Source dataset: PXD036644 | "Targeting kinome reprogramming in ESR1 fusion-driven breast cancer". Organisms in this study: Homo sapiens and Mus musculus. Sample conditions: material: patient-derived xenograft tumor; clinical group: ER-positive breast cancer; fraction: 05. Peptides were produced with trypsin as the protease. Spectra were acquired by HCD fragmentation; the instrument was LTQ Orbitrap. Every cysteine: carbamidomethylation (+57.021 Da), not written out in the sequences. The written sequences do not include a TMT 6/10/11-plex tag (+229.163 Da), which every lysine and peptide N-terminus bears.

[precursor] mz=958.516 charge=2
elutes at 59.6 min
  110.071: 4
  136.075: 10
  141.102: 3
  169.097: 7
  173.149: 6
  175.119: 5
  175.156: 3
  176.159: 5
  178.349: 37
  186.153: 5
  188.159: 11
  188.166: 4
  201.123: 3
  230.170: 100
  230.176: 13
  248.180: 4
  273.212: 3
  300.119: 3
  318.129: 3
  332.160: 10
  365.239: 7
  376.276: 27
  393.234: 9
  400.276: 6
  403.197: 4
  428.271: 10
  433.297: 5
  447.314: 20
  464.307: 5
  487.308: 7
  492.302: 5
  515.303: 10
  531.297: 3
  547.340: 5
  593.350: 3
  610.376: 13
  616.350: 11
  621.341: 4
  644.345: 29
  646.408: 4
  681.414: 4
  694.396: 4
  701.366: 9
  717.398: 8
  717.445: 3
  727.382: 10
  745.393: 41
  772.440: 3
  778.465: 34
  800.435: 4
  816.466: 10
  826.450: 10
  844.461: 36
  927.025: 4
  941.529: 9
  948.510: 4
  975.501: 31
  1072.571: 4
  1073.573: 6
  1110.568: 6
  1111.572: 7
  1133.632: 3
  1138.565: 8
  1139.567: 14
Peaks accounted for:
136.075,imm. Y
141.102,internal PA-CO
169.097,internal PA
201.123,internal TV
230.170,cleaved tag
300.119,internal TSE-H2O
318.129,internal TSE
332.160,internal YPA
376.276,y1+
400.276,a2+
403.197,internal PAYA
428.271,b2+
447.314,y2+
487.308,a3+
515.303,b3+
593.350,y3-NH3+
610.376,y3+
616.350,a4+
644.345,b4+
681.414,y4+
701.366,y10++
717.398,a5+
727.382,b5-H2O+
745.393,b5+
778.465,y5+
816.466,a6+
826.450,b6-H2O+
844.461,b6+
941.529,y6+
975.501,b7+
1072.571,y7+
1110.568,a8+
1111.572,a8+ isotope
1138.565,b8+
Proposed peptide: PTSETVMYPAYAK
ID confidence: 99%
Close rivals: -
Chemical formula: C82[13C]8H140N16[15N]2O25S | Explained intensity: 72% | Cleavages seen: 11 of 12 | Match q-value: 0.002 | Measured neutral mass: 1915.017 Da | Order not shown by the fragments: P1-T2